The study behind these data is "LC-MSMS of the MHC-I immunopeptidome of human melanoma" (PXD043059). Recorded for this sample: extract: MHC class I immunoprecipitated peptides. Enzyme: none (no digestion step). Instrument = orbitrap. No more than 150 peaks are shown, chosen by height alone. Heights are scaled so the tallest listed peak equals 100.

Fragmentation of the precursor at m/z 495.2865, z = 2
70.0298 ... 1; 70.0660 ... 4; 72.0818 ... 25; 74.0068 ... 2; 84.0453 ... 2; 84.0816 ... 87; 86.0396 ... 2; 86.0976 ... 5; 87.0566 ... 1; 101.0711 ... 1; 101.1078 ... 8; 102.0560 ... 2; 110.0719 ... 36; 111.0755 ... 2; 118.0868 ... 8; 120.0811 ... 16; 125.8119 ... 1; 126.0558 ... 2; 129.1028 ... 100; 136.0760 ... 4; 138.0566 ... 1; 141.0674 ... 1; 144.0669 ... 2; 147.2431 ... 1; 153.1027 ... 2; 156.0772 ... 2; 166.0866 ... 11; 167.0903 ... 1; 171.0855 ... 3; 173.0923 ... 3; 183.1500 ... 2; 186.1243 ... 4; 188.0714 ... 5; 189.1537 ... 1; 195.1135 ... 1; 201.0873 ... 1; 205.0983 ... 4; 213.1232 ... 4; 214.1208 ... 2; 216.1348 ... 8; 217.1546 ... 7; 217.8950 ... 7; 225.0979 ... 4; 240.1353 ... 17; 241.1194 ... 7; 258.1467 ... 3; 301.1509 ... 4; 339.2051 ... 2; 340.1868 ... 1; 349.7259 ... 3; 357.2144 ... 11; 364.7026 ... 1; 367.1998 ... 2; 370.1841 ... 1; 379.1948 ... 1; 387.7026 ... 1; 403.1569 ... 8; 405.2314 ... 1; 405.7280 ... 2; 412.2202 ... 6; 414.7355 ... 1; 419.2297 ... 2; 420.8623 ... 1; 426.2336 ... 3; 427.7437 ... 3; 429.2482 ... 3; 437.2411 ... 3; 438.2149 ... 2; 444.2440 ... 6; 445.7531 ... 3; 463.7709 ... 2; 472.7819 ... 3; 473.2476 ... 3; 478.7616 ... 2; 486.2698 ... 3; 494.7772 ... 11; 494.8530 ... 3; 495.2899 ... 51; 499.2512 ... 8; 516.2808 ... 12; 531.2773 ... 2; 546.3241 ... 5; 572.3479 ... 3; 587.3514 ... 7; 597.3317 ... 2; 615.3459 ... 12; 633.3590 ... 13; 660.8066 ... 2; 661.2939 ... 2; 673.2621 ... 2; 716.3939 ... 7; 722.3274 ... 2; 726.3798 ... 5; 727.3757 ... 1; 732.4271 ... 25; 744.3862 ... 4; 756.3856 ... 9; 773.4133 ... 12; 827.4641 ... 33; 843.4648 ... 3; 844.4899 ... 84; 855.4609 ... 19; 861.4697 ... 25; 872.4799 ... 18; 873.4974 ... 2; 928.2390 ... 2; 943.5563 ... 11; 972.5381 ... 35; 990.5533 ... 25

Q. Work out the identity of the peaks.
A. 118.0868 -> y1 +V, 217.1546 -> y2 +V, 546.3241 -> y5 +KSN, 633.3590 -> y6 +S, 732.4271 -> y7 +V, 861.4697 -> y8 +E, 258.1467 -> b2 +KE, 357.2144 -> b3 +V, 444.2440 -> b4 +S, 572.3479 -> b5 +K, 773.4133 -> b7 +SN, 872.4799 -> b8 +V, 615.3459 -> y6-H2O, 843.4648 -> y8-H2O, 240.1353 -> b2-H2O, 241.1194 -> b2-NH3, 339.2051 -> b3-H2O, 340.1868 -> b3-NH3, 426.2336 -> b4-H2O, 756.3856 -> b7-NH3, 855.4609 -> b8-NH3, 427.7437 -> b8-H2O²⁺, 101.1078 -> a1, 844.4899 -> a8, 495.2899 -> precursor²⁺, 301.1509 -> int(SNV), 429.2482 -> int(KSNV), 72.0818 -> immonium V, 84.0453 -> immonium E-H2O, 84.0816 -> immonium K-NH3, 87.0566 -> immonium N, 102.0560 -> immonium E

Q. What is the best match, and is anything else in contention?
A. KEVSKSNVV
Conf.: almost certain
Next best: none close

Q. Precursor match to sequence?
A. The calculated m/z equals 495.2849; accordingly, the error equals +3.2 ppm.

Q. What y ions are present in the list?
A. y1, y2, y5, y6, y7 and y8.

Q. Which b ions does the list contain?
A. b2, b3, b4, b5, b7 and b8.

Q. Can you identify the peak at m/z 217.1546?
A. The ion y2 gives the peak at m/z 217.1546; it corresponds to the last 2 residues (VV), charge 1+.